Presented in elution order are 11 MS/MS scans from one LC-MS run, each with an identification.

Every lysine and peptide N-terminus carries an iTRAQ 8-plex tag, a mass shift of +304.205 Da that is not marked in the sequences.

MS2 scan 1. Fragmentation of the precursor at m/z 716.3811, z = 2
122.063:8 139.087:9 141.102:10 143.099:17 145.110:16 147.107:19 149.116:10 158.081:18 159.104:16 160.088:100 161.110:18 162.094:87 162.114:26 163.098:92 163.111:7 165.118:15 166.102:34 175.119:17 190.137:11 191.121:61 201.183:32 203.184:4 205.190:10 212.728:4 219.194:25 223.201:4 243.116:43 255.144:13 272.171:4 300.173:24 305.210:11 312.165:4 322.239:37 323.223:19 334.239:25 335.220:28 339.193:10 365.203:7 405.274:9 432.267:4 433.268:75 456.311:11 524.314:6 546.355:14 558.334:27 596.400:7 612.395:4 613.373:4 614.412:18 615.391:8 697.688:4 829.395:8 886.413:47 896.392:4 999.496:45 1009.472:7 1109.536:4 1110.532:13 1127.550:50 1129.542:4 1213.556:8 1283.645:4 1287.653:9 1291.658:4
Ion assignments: 175.119 -> y1 | 272.171 -> y2 | 829.395 -> y11 | 886.413 -> y12 | 999.496 -> y13 | 433.268 -> b1 | 546.355 -> b2 | 255.144 -> y2-NH3 | 312.165 -> y3-NH3 | 405.274 -> a1 | 305.210 -> tag ion
Putative IDs:
  QIGGGGGGGGTGPR: 0.90
Formula: C51[13C]7H98N21[15N]O20; Precursor mass error: -3.9 ppm

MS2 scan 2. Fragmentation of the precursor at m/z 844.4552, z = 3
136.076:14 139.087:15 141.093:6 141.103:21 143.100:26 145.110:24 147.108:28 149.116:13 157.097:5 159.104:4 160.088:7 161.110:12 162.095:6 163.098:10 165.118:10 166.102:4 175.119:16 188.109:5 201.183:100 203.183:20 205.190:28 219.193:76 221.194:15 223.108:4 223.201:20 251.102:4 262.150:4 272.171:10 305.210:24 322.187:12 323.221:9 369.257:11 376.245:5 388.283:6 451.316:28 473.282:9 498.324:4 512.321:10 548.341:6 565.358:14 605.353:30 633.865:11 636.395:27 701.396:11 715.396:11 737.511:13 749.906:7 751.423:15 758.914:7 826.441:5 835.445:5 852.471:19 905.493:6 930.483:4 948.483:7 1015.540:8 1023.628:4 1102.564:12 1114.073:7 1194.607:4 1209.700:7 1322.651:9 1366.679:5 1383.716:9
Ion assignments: 451.316 -> y1 | 565.358 -> y2 | 636.395 -> y3 | 751.423 -> y4 | 852.471 -> y5 | 1015.540 -> y6 | 1102.564 -> y7 | 1322.651 -> y9 | 737.511 -> b1 | 369.257 -> b1²⁺ | 1023.628 -> b4 | 512.321 -> b4²⁺ | 1209.700 -> b6 | 605.353 -> b6²⁺ | 633.865 -> b7²⁺ | 715.396 -> b8²⁺ | 758.914 -> b9²⁺ | 948.483 -> b12²⁺ | 835.445 -> y5-NH3 | 749.906 -> b9-H2O²⁺ | 136.076 -> imm(Y) | 305.210 -> tag ion
Putative IDs:
  KTGQADGYSYTDANK: 0.99
Formula: C89[13C]21H175N28[15N]3O36; Precursor mass error: +0.2 ppm

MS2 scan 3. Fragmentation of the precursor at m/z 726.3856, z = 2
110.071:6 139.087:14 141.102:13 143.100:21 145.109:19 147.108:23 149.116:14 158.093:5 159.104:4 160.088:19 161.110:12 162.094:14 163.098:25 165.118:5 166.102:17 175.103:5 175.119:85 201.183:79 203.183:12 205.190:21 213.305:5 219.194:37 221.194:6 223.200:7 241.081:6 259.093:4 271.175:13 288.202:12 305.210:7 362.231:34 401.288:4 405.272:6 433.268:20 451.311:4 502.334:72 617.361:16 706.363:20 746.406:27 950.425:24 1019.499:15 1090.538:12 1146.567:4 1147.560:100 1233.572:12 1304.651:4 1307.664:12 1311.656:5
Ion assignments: 175.119 -> y1 | 288.202 -> y2 | 401.288 -> y3 | 502.334 -> y4 | 617.361 -> y5 | 746.406 -> y6 | 1019.499 -> y9 | 1090.538 -> y10 | 362.231 -> b1 | 433.268 -> b2 | 706.363 -> b5 | 950.425 -> b7 | 158.093 -> y1-NH3 | 271.175 -> y2-NH3 | 1146.567 -> b9-H2O | 405.272 -> a2 | 305.210 -> tag ion
Putative IDs:
  GAGTDEDTLIR: 0.99
Formula: C53[13C]7H102N17[15N]O23; Precursor mass error: -0.3 ppm

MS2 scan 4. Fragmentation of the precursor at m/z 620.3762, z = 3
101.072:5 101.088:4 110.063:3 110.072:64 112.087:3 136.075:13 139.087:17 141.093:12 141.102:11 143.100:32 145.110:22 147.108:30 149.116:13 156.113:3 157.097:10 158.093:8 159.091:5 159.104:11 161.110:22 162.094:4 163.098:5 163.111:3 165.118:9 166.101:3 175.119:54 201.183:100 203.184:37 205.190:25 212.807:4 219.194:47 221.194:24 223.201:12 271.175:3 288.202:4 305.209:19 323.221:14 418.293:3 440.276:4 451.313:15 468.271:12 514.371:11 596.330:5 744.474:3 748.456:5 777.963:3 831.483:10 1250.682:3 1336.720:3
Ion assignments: 175.119 -> y1 | 288.202 -> y2 | 514.371 -> y4 | 744.474 -> y6 | 831.483 -> y7 | 468.271 -> b1 | 596.330 -> b2 | 158.093 -> y1-NH3 | 271.175 -> y2-NH3 | 777.963 -> b8-NH3²⁺ | 440.276 -> a1 | 101.072 -> imm(Q) | 112.087 -> imm(R-NH3) | 136.075 -> imm(Y)
Putative IDs:
  YQKSTELLIR: 0.99
Formula: C70[13C]14H143N21[15N]2O23; Precursor mass error: -3.8 ppm

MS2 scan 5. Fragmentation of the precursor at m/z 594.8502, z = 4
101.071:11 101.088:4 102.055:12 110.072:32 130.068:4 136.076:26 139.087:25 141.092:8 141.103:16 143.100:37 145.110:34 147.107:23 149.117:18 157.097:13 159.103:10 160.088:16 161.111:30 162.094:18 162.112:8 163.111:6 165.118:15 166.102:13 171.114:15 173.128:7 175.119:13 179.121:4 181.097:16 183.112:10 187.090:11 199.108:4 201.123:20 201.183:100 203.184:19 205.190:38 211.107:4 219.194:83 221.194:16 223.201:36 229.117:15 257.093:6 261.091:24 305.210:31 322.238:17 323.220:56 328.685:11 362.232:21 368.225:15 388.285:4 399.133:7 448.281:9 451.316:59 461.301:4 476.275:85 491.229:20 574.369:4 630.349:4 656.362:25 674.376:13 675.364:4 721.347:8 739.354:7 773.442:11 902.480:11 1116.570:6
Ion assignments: 451.316 -> y1 | 574.369 -> y4²⁺ | 362.232 -> b1 | 476.275 -> b2 | 674.376 -> b4 | 773.442 -> b5 | 902.480 -> b6 | 1116.570 -> b8 | 656.362 -> b4-H2O | 448.281 -> a2 | 102.055 -> imm(E) | 136.076 -> imm(Y) | 305.210 -> tag ion
Putative IDs:
  GNPTVEVDLYTKK: 0.99
Formula: C86[13C]21H178N25[15N]3O31; Precursor mass error: -4.7 ppm

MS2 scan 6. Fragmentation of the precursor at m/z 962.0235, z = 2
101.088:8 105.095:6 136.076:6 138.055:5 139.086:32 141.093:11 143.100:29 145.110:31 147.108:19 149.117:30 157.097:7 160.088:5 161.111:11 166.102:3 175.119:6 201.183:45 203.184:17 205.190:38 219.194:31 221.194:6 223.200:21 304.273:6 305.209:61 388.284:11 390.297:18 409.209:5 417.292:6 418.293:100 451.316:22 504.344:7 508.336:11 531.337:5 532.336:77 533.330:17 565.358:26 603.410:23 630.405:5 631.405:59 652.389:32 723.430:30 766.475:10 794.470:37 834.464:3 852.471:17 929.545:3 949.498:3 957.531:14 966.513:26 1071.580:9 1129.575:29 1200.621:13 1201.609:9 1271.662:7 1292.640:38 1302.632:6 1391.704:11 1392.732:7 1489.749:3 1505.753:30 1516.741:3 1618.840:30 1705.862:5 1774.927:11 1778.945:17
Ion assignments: 451.316 -> y1 | 508.336 -> y2 | 565.358 -> y3 | 652.389 -> y4 | 723.430 -> y5 | 852.471 -> y6 | 966.513 -> y7 | 1129.575 -> y8 | 1292.640 -> y9 | 1391.704 -> y10 | 1505.753 -> y11 | 418.293 -> b1 | 532.336 -> b2 | 631.405 -> b3 | 794.470 -> b4 | 957.531 -> b5 | 1071.580 -> b6 | 1200.621 -> b7 | 1271.662 -> b8 | 834.464 -> y6-H2O | 949.498 -> y7-NH3 | 390.297 -> a1 | 504.344 -> a2 | 603.410 -> a3 | 766.475 -> a4 | 136.076 -> imm(Y) | 305.209 -> tag ion
Putative IDs:
  INVYYNEASGGK: 0.99
Formula: C72[13C]14H135N21[15N]2O26; Precursor mass error: -1.8 ppm

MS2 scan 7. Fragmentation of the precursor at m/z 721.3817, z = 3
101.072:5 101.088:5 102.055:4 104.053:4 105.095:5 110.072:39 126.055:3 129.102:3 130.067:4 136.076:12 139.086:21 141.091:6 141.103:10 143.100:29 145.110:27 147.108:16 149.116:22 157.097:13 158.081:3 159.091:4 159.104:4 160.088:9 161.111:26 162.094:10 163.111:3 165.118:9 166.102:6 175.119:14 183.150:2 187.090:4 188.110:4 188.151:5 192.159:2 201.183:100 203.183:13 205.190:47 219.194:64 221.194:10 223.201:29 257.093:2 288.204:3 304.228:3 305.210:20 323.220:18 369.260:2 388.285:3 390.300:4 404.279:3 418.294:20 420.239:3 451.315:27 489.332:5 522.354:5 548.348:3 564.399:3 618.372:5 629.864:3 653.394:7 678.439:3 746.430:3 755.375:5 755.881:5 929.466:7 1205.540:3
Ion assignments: 451.315 -> y1 | 522.354 -> y2 | 653.394 -> y3 | 418.294 -> b1 | 489.332 -> b2 | 618.372 -> b3 | 746.430 -> b4 | 755.375 -> b10²⁺ | 390.300 -> a1 | 101.072 -> imm(Q) | 102.055 -> imm(E) | 104.053 -> imm(M) | 136.076 -> imm(Y) | 305.210 -> tag ion | 755.881 -> b10²⁺ M+1
Putative IDs:
  LAEQAERYEDMAK: 0.90
Formula: C79[13C]14H152N24[15N]2O30S; Precursor mass error: -3.1 ppm

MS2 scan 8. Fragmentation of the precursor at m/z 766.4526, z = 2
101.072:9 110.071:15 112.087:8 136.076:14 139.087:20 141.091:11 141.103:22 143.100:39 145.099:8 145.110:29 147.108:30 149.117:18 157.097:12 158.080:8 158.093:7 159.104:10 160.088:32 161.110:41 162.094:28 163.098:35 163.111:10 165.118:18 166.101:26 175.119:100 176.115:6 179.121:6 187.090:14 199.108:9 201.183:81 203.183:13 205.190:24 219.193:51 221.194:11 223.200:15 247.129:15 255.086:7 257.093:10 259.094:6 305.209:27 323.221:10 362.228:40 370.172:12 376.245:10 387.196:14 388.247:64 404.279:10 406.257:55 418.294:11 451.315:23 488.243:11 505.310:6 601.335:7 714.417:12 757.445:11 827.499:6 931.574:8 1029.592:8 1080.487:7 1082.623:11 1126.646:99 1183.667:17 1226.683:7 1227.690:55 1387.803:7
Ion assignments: 175.119 -> y1 | 387.196 -> y3 | 488.243 -> y4 | 601.335 -> y5 | 714.417 -> y6 | 827.499 -> y7 | 1029.592 -> y9 | 1126.646 -> y10 | 406.257 -> b1 | 931.574 -> b6 | 158.093 -> y1-NH3 | 370.172 -> y3-NH3 | 757.445 -> parent-H2O²⁺ | 112.087 -> imm(R-NH3)
Putative IDs:
  TPTTILLTPDR: 0.99
Formula: C61[13C]7H118N17[15N]O21; Precursor mass error: -1.2 ppm

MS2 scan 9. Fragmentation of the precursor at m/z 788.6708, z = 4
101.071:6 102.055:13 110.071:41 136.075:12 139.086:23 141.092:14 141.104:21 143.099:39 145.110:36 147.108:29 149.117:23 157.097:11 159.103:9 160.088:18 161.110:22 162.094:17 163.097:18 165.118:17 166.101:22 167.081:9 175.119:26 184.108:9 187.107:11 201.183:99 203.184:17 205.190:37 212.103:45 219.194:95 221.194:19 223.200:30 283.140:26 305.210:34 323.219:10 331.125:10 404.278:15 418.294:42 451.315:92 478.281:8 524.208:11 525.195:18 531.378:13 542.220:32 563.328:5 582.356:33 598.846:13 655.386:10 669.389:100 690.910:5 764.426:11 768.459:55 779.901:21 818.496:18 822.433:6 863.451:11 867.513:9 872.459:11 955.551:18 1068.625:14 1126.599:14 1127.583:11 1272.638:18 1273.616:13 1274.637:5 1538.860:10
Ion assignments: 451.315 -> y1 | 582.356 -> y2 | 669.389 -> y3 | 768.459 -> y4 | 867.513 -> y5 | 1126.599 -> y8 | 418.294 -> b1 | 531.378 -> b2 | 818.496 -> b5 | 955.551 -> b6 | 478.281 -> b6²⁺ | 1068.625 -> b7 | 563.328 -> b8²⁺ | 598.846 -> b9²⁺ | 655.386 -> b10²⁺ | 690.910 -> b11²⁺ | 764.426 -> b12²⁺ | 872.459 -> b14²⁺ | 863.451 -> b14-H2O²⁺ | 283.140 -> int PNA | 331.125 -> int AGSD | 542.220 -> int PNAGSD | 102.055 -> imm(E) | 110.071 -> imm(H) | 305.210 -> tag ion
Putative IDs:
  LLTGEHIGALAM(ox)SEPNAGSDVVSMK: 0.99
Formula: C121[13C]14H227N35[15N]2O44S2; Precursor mass error: +0.8 ppm

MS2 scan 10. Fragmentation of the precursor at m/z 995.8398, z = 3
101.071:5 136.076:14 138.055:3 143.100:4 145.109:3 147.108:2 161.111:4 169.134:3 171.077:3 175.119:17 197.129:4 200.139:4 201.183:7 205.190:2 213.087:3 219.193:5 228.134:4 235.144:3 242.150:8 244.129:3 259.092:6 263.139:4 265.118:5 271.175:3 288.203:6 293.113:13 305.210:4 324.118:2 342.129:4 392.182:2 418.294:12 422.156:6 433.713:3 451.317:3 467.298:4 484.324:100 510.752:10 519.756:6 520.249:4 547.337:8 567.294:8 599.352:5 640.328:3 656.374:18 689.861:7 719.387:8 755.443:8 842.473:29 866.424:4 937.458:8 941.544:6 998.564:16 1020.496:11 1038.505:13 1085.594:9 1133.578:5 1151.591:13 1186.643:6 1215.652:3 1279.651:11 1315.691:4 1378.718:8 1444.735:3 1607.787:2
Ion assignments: 175.119 -> y1 | 288.203 -> y2 | 484.324 -> y4 | 599.352 -> y5 | 656.374 -> y6 | 755.443 -> y7 | 842.473 -> y8 | 941.544 -> y9 | 998.564 -> y10 | 1085.594 -> y11 | 1186.643 -> y12 | 1315.691 -> y13 | 1444.735 -> y14 | 1607.787 -> y15 | 418.294 -> b1 | 547.337 -> b2 | 719.387 -> b4 | 866.424 -> b5 | 937.458 -> b6 | 1038.505 -> b7 | 1151.591 -> b8 | 1279.651 -> b9 | 1378.718 -> b10 | 271.175 -> y2-NH3 | 467.298 -> y4-NH3 | 1020.496 -> b7-H2O | 1133.578 -> b8-H2O | 1215.652 -> b9-CH4SO | 169.134 -> int PV-CO | 197.129 -> int PV | 200.139 -> int QV-CO | 213.087 -> int DP | 228.134 -> int QV | 235.144 -> int VY-CO | 242.150 -> int IQ | 244.129 -> int SGV | 259.092 -> int EE | 263.139 -> int VY | 265.118 -> int YE-CO | 293.113 -> int YE | 392.182 -> int VYE | 422.156 -> int YEE | 101.071 -> imm(Q) | 136.076 -> imm(Y) | 305.210 -> tag ion
Putative IDs:
  LEGDM(ox)ATIQVYEETSGVSVGDPVLR: 0.99
Formula: C121[13C]7H209N32[15N]O46S; Precursor mass error: +0.7 ppm

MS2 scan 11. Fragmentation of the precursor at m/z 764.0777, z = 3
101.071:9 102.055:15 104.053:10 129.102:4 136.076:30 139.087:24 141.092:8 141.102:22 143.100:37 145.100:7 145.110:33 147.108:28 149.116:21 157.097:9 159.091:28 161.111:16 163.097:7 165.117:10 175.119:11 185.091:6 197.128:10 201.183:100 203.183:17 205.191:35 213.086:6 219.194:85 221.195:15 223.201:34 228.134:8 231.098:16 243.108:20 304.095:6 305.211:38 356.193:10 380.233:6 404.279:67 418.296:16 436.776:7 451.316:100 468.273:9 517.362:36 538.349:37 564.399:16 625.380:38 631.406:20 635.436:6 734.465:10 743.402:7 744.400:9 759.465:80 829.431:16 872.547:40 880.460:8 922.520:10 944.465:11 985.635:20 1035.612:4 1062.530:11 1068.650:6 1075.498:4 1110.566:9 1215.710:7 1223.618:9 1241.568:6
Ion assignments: 451.316 -> y1 | 538.349 -> y2 | 625.380 -> y3 | 829.431 -> y5 | 944.465 -> y6 | 1075.498 -> y7 | 404.279 -> b1 | 517.362 -> b2 | 631.406 -> b3 | 759.465 -> b4 | 872.547 -> b5 | 985.635 -> b6 | 1215.710 -> b8 | 880.460 -> y6-CH4SO | 304.095 -> int MDG | 356.193 -> int INQ | 101.071 -> imm(Q) | 102.055 -> imm(E) | 104.053 -> imm(M) | 305.211 -> tag ion
Putative IDs:
  VINQILTEMDGM(ox)SSK: 0.99
Formula: C83[13C]14H168N24[15N]2O32S2; Precursor mass error: -2.5 ppm

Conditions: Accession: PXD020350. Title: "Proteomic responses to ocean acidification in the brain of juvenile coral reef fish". The sample is from Acanthochromis polyacanthus. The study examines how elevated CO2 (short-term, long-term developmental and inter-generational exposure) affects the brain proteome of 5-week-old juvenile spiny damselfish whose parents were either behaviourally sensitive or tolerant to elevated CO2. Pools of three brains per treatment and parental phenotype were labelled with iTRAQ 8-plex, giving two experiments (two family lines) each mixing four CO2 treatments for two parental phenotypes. Experimental condition: material: whole brain; time: juvenile, 5 weeks old; extract: protein, tryptic peptides, SCX fractionated; mixed channels: control and elevated CO2 (short-term, long-term, inter-generational) for sensitive and tolerant parental phenotypes. The digest was prepared with trypsin. Source instrument: Q Exactive HF.